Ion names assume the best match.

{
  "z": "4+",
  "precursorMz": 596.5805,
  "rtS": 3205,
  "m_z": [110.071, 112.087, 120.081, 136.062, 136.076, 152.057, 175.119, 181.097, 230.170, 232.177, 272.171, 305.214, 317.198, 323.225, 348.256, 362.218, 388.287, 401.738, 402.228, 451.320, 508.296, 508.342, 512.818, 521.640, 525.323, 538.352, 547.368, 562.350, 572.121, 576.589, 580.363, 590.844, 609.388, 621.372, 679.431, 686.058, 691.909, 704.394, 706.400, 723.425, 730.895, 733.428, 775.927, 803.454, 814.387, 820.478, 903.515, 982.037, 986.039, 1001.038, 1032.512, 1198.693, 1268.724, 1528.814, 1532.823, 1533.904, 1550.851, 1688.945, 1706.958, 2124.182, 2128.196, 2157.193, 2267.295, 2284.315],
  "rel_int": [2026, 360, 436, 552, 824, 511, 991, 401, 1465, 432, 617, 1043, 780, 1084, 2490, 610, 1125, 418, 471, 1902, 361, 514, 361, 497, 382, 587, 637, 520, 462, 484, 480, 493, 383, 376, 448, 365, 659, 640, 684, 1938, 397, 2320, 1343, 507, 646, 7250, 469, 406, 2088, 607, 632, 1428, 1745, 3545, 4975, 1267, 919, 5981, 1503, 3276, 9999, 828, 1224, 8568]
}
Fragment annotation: immonium R-NH3 (112.087) | y1 (175.119) | y2 (272.171) | whole tag (305.214) | y6^2+ (362.218) | y7-H2O^2+ (401.738) | y7-NH3^2+ (402.228) | y4-NH3 (508.296) | b4^2+ (512.818) | y4 (525.323) | b6-H2O^2+ (590.844) | b8^2+ (691.909) | y6-NH3 (706.400) | y6 (723.425) | b9-H3PO4^2+ (733.428) | y7-NH3 (803.454) | y7 (820.478) | y8-H3PO4 (903.515) | b6 (1198.693)
Top hit: [+304.2071]-K[+304.2071]ASESSALT[+79.9663]PPTPRPR - 0.98
Formula: C88[13C]14H174N25[15N]4O33P; Monoisotopic mass: 2382.2918 Da; Error: +0.5 ppm; Matched intensity: 23%; Cleavages seen: 8 of 15; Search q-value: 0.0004; From protein: MICAL-like protein 1 (Micall1, D3ZQL6); Residues: 305-320; Protein's organism: Rattus norvegicus; Measured neutral mass: 2382.293 Da; Order not fixed by the main ion series: K1-E4, A7-L8, P11-T12, P13-R14

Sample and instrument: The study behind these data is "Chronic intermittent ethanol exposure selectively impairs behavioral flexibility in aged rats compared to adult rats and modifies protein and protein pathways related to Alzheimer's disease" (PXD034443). Source organism: Rattus norvegicus. Experimental condition: material: hippocampus; time: aged (70 weeks old at start); extract: phosphopeptide enrichment; tmt mix: ethanol gavage and water gavage rats; fraction: 4. Proteins were proteolysed with trypsin. Analysis was carried out on Q Exactive HF.